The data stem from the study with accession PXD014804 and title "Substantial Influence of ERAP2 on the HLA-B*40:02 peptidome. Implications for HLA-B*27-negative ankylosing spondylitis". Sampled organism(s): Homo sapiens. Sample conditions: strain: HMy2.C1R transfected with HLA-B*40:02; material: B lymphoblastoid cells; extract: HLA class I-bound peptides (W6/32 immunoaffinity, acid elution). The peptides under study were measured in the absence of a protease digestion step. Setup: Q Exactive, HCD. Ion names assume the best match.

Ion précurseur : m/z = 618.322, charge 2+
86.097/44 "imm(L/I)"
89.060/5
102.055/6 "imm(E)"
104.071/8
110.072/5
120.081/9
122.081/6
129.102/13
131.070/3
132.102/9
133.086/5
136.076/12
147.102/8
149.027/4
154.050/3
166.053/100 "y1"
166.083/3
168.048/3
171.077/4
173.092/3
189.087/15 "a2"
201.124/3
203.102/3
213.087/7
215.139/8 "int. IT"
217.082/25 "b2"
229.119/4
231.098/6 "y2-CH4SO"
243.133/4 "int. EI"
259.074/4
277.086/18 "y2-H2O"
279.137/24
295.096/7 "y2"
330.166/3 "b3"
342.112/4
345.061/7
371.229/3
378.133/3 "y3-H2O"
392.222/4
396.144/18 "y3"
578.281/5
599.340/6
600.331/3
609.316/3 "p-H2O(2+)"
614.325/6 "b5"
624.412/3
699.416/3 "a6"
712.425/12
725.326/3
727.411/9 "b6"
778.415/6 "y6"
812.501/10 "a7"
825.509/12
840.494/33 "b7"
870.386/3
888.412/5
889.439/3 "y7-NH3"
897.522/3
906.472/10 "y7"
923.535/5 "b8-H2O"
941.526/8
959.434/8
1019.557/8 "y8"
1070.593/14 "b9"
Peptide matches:
1. SEIQRLITEM[Oxidation] (0.99)
Mods: oxidation on M10
Monoisotopic mass: 1234.6227 Da
Matched intensity: 61%
Observed mass: 1234.629 Da
Order taken from the database: S1-E2